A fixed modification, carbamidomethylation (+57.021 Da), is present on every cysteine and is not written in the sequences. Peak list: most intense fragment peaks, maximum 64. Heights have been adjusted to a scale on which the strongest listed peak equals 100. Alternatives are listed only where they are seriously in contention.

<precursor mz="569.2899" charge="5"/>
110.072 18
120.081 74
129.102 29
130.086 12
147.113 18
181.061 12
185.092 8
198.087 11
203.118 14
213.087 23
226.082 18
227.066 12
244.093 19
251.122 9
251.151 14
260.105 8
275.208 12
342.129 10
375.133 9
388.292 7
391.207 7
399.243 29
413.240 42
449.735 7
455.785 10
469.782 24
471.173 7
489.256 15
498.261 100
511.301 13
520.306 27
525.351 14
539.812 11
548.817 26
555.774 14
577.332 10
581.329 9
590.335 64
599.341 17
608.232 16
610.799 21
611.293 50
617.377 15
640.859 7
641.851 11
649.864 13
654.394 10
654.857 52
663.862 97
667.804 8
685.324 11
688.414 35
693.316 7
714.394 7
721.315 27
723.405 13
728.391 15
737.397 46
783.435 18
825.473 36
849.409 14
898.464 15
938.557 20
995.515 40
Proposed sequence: SFRILAHLTGTEFMQDPDEEHLKK 0.99
Chemical formula: C126H196N34O39S
Calculated monoisotopic mass: 2841.4120 Da
Matched intensity: 85%
Bond coverage: 19 of 23
Protein match: PDZ and LIM domain protein 7 (PDLIM7, Q9NR12)
Precursor neutral mass: 2841.413 Da
Assigned peaks:
110.072 18 imm. H
120.081 74 imm. F
129.102 29 y1-H2O
130.086 12 y1-NH3
147.113 18 y1
181.061 12 unassigned
185.092 8 DP-CO internal
198.087 11 unassigned
203.118 14 unassigned
213.087 23 DP internal
226.082 18 unassigned
227.066 12 unassigned
244.093 19 QD internal
251.122 9 unassigned
251.151 14 HL internal
260.105 8 MQ internal
275.208 12 y2
342.129 10 PDE internal
375.133 9 MQD internal
388.292 7 y3
391.207 7 b3
399.243 29 unassigned
413.240 42 b7++
449.735 7 y7++
455.785 10 unassigned
469.782 24 b8++
471.173 7 PDEE internal
489.256 15 y8-H2O++
498.261 100 y8++
511.301 13 b9-H2O++
520.306 27 b9++
525.351 14 y4
539.812 11 b10-H2O++
548.817 26 b10++
555.774 14 y9++
577.332 10 unassigned
581.329 9 unassigned
590.335 64 b11-H2O++
599.341 17 b11++
608.232 16 PDEEH internal
610.799 21 y10-H2O++
611.293 50 y10-NH3++
617.377 15 b5
640.859 7 unassigned
641.851 11 unassigned
649.864 13 unassigned
654.394 10 y5
654.857 52 b12-H2O++
663.862 97 b12++
667.804 8 unassigned
685.324 11 y11++
688.414 35 b6
693.316 7 unassigned
714.394 7 unassigned
721.315 27 PDEEHL internal
723.405 13 unassigned
728.391 15 b13-H2O++
737.397 46 b13++
783.435 18 y6
825.473 36 b7
849.409 14 unassigned
898.464 15 y7
938.557 20 b8
995.515 40 y8

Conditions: The sample was taken from Homo sapiens. Proteolytic enzyme: trypsin. MS/MS fragmentation: HCD.